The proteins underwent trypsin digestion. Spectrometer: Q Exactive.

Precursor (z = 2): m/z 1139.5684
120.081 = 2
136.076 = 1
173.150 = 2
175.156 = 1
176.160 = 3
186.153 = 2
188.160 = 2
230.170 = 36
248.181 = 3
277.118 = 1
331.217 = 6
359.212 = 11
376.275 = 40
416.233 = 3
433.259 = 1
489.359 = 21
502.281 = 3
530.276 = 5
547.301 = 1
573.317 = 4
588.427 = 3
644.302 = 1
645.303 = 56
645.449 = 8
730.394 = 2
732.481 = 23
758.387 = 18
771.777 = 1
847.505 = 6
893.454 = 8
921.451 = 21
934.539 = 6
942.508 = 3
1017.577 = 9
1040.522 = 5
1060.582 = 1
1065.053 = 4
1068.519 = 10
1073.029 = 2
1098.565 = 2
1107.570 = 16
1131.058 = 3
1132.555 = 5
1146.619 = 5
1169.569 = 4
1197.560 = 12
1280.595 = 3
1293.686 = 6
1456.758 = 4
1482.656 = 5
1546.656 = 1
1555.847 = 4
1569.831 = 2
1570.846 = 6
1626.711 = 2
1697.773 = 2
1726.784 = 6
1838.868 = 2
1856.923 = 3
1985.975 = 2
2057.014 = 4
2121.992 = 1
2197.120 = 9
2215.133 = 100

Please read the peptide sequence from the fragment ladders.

Precursor record: m/z 1139.5684 | charge 2+ | neutral mass 2277.122 Da.

y series, read from the C-terminus, starting from water plus a proton (19.018):
y1 376.275: +357.257 = K(+229.16)
y2 489.359: +113.084 = L/I
y3 588.427: +99.068 = V
y4 645.449: +57.022 = G
y5 732.481: +87.032 = S
y6 847.505: +115.024 = D
y7 934.539: +87.034 = S
Remainder from the last y ion to MH+: 1343.59 = a gap of unknown composition

b series from the N-terminal end, starting value H+ (1.007):
b1 359.212: +358.205 = E with the terminal +229.16
b2 416.233: +57.021 = G
b3 530.276: +114.043 = N
b4 645.303: +115.027 = D
b5 758.387: +113.084 = L/I
b6 921.451: +163.064 = Y
b7 1068.519: +147.068 = F
b8 1197.560: +129.041 = E
b 1546.656: +349.096 = a gap of unknown composition

Between the cleavages of b 1197.560 and y 934.539, by the precursor mass: 147.04 = M(+15.99)

Answer: the peptide is (+229.16)-EGNDLYFEM(+15.99)SDSGVIK(+229.16), with calculated mass 2277.124 Da. The ladders do not distinguish L from I.

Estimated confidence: 99%
Fragment ions: 645.30 is b4, 376.28 is y1, 230.17 is whole tag, 732.48 is y5, 489.36 is y2, 921.45 is b6, 758.39 is b5, 1107.57 is prec-CH4SO²⁺, 1197.56 is b8, 359.21 is b1, 1068.52 is b7, 1017.58 is y8-CH4SO, 645.45 is y4, 893.45 is a6, 934.54 is y7, 847.51 is y6, 1293.69 is y10-CH4SO, 331.22 is a1, 530.28 is b3, 1146.62 is y9-CH4SO, 1040.52 is a7, 1482.66 is b11-CH4SO, 1456.76 is y11-CH4SO, 1169.57 is a8, 588.43 is y3, 416.23 is b2, 1131.06 is prec-NH3²⁺, 502.28 is a3, 1280.60 is b9-CH4SO, 1838.87 is b15-CH4SO, 730.39 is a5, 120.08 is F immonium, 1569.83 is y12-CH4SO, 1626.71 is b13-CH4SO, 1546.66 is b11, 136.08 is Y immonium, 277.12 is int. FE